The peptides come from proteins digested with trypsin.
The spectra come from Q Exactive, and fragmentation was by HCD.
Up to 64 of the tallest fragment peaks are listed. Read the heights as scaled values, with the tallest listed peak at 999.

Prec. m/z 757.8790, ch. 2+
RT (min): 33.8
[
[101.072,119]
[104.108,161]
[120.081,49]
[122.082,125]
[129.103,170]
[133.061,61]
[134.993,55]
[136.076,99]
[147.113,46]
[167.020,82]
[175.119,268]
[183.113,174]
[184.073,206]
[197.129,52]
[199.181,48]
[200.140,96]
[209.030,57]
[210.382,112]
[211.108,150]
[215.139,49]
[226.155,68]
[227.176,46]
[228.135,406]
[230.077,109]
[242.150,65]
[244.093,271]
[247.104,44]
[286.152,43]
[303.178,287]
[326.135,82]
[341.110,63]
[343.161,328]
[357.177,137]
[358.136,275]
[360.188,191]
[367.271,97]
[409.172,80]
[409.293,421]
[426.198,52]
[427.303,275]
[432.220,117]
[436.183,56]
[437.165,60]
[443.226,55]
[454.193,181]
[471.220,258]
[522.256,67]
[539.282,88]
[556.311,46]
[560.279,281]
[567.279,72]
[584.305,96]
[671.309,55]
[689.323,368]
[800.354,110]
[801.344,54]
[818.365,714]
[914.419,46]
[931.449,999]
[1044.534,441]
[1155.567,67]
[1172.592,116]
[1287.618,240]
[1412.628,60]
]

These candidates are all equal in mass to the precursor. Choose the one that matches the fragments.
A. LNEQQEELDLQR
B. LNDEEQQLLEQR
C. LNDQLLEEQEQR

C fits best. The b and y ions that match come to 5 for A, 7 for B and 14 for C.

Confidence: confident, 99%
Peak identities: Q immonium = 101.072; y(1)+ = 175.119; internal-LL-CO = 199.181; a(2)+ = 200.140; b(2)-NH3+ = 211.108; internal-LL = 227.176; b(2)+ = 228.135; internal-ND = 230.077; internal-QL = 242.150; internal-DQ = 244.093; y(2)-NH3+ = 286.152; y(2)+ = 303.178; b(3)-NH3+ = 326.135; b(3)+ = 343.161; internal-DQL = 357.177; internal-NDQ = 358.136; y(3)+ = 432.220; a(4)+ = 443.226; b(4)-NH3+ = 454.193; b(4)+ = 471.220; a(5)+ = 556.311; y(4)+ = 560.279; b(5)-NH3+ = 567.279; b(5)+ = 584.305; y(5)-H2O+ = 671.309; y(5)+ = 689.323; y(6)-H2O+ = 800.354; y(6)-NH3+ = 801.344; y(6)+ = 818.365; y(7)-NH3+ = 914.419; y(7)+ = 931.449; y(8)+ = 1044.534; y(9)-NH3+ = 1155.567; y(9)+ = 1172.592; y(10)+ = 1287.618